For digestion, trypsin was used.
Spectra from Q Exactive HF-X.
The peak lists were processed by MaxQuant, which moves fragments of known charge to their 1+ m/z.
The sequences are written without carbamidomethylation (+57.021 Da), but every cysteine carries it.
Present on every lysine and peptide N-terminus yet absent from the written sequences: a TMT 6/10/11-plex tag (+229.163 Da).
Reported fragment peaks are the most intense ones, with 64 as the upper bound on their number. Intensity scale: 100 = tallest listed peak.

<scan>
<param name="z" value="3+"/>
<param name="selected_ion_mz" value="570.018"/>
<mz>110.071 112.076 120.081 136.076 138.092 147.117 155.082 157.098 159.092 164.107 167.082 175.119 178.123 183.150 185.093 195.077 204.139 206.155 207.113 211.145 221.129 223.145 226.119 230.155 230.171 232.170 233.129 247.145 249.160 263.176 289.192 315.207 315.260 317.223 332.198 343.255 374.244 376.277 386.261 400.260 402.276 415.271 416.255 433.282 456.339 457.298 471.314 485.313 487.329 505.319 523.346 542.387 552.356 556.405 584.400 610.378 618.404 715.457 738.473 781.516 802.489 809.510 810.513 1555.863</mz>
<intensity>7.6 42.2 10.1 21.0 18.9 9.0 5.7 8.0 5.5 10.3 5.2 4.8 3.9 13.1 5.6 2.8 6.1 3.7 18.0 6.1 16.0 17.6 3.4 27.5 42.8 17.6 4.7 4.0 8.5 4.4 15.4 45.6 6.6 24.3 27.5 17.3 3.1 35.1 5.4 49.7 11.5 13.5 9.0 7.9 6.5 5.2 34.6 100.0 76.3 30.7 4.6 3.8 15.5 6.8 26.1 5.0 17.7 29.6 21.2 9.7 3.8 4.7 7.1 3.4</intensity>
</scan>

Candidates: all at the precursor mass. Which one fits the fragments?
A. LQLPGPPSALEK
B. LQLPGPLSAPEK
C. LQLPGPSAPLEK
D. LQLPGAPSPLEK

D (LQLPGAPSPLEK). Tally of matched b and y ions: 7 for A, 6 for B, 8 for C and 10 for D.

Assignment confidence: high
What each peak is:
* 230.171 = intact tag
* 376.277 = y1
* 471.314 = b2
* 505.319 = y2
* 715.457 = y4
* 584.400 = b3
* 738.473 = b5
* 618.404 = y3
* 343.255 = b1
* 781.516 = a6
* 556.405 = a3
* 315.260 = a1
* 809.510 = b6
* 802.489 = y5
* 226.119 = internal-PGA